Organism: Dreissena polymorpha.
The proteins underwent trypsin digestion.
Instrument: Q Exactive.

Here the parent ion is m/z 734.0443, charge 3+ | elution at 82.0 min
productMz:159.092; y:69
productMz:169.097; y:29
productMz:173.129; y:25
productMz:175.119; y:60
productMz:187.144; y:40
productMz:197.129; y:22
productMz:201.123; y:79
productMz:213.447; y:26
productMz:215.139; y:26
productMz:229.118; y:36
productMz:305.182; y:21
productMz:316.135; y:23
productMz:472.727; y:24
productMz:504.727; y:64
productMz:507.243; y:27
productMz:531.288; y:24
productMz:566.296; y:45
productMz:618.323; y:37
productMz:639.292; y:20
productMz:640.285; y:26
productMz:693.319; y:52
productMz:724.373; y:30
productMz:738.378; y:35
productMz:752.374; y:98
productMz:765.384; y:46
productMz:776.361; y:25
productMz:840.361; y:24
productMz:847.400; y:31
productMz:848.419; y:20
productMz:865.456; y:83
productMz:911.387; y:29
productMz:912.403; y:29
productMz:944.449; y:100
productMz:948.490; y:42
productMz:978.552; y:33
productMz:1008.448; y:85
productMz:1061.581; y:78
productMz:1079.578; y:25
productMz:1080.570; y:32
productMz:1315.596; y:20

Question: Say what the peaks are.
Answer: 944.449 = y9-CH4SO; 752.374 = b6; 1008.448 = y9; 865.456 = b7; 201.123 = b2; 1061.581 = b9-H2O; 159.092 = imm(W); 504.727 = y9^2; 693.319 = y6; 566.296 = b5; 948.490 = b16^2; 187.144 = int LT-CO; 229.118 = int DI; 978.552 = b8; 847.400 = y8-CH4SO; 911.387 = y8; 169.097 = int PA; 507.243 = y5; 215.139 = int LT; 173.129 = a2; 1079.578 = b9; 776.361 = y7-CH4SO; 840.361 = y7; 472.727 = y9-CH4SO^2; 531.288 = b9-H2O^2; 316.135 = int PAM[Oxidation]; 197.129 = int LT-H2O; 305.182 = y3

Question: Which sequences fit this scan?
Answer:
1. ISDIHWILTIPAM[Oxidation]WSDASK (prob. 0.99)

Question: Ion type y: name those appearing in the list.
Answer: y3, y5, y6, y7, y8 and y9.

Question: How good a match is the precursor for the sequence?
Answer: The expected m/z is 734.0418, making the error +3.5 ppm.

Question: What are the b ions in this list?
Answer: b2, b5, b6, b7, b8, b9 and b16.